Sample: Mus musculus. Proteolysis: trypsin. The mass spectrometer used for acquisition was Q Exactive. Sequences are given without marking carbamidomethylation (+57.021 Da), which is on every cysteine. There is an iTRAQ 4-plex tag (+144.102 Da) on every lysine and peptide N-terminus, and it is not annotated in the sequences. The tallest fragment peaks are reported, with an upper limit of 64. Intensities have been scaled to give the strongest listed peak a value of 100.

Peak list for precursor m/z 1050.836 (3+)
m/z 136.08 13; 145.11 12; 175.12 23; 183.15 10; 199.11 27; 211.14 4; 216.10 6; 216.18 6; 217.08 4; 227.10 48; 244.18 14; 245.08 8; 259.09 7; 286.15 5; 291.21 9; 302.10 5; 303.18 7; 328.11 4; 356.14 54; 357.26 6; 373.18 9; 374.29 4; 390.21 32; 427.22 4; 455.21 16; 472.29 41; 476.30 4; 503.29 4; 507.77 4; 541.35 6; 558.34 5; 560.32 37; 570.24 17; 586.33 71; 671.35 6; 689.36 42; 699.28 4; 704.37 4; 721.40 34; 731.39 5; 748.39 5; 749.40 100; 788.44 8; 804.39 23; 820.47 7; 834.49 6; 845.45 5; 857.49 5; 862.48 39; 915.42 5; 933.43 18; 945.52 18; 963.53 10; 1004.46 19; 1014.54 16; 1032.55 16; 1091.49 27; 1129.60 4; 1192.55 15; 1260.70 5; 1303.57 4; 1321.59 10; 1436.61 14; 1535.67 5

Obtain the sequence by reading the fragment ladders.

A neutral mass of 3149.486 Da follows from the precursor at m/z 1050.836 with charge 3+.

Reading the y ions from the C-terminus, with water plus a proton (19.018) as the start:
y1 175.12: +156.10 = R
y2 303.18: +128.06 = Q
y3 390.21: +87.03 = S
y4 503.29: +113.08 = L/I
y5 560.32: +57.03 = G
y6 689.36: +129.04 = E
y7 804.39: +115.03 = D
y8 933.43: +129.04 = E
y9 1004.46: +71.03 = A
y10 1091.49: +87.03 = S
y11 1192.55: +101.06 = T
y12 1321.59: +129.04 = E
y13 1436.61: +115.02 = D
y14 1535.67: +99.06 = V
Delta (MH+ - last y): 1614.82 = unidentified residues

b series, read from the N-terminus, starting from a proton (1.007):
b1 244.18: +243.17 = V with the terminal +144.10
b2 357.26: +113.08 = L/I
b3 472.29: +115.03 = D
b4 586.33: +114.04 = N
b5 749.40: +163.07 = Y
b6 862.48: +113.08 = L/I
b7 963.53: +101.05 = T
b? 1260.70: +297.17 = unidentified residues

From b 1260.70, y 1535.67 and the neutral mass: 355.13 = unidentified residues

Partial sequence: VLDNYLT(297.17 Da)(355.13 Da)VDETSAEDEGLSQR. L = Leu or Ile.

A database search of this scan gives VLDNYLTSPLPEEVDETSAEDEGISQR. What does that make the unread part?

297.17 = SPL (calculated 297.169)
355.13 = PEE (calculated 355.138)
Calculated mass 3149.501 Da; observed 3149.486 Da.

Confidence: confident, 99%
Fragment annotation:
m/z 175.12: y(1)
m/z 303.18: y(2)
m/z 390.21: y(3)
m/z 503.29: y(4)
m/z 560.32: y(5)
m/z 689.36: y(6)
m/z 804.39: y(7)
m/z 933.43: y(8)
m/z 1004.46: y(9)
m/z 1091.49: y(10)
m/z 1192.55: y(11)
m/z 1321.59: y(12)
m/z 1436.61: y(13)
m/z 1535.67: y(14)
m/z 244.18: b(1)
m/z 357.26: b(2)
m/z 472.29: b(3)
m/z 586.33: b(4)
m/z 749.40: b(5)
m/z 862.48: b(6)
m/z 963.53: b(7)
m/z 1260.70: b(10)
m/z 286.15: y(2)-NH3
m/z 373.18: y(3)-NH3
m/z 671.35: y(6)-H2O
m/z 915.42: y(8)-H2O
m/z 1303.57: y(12)-H2O
m/z 731.39: b(5)-H2O
m/z 845.45: b(6)-NH3
m/z 945.52: b(7)-H2O
m/z 1032.55: b(8)-H2O
m/z 1129.60: b(9)-H2O
m/z 216.18: a(1)
m/z 558.34: a(4)
m/z 721.40: a(5)
m/z 834.49: a(6)
m/z 183.15: internal PL-CO
m/z 199.11: internal PE-CO
m/z 211.14: internal PL
m/z 216.10: internal SQ
m/z 217.08: internal DE-CO
m/z 227.10: internal PE
m/z 245.08: internal DE
m/z 259.09: internal EE
m/z 302.10: internal DEG
m/z 356.14: internal PEE
m/z 455.21: internal PEEV
m/z 570.24: internal PEEVD
m/z 699.28: internal PEEVDE
m/z 136.08: imm Y
m/z 145.11: cleaved tag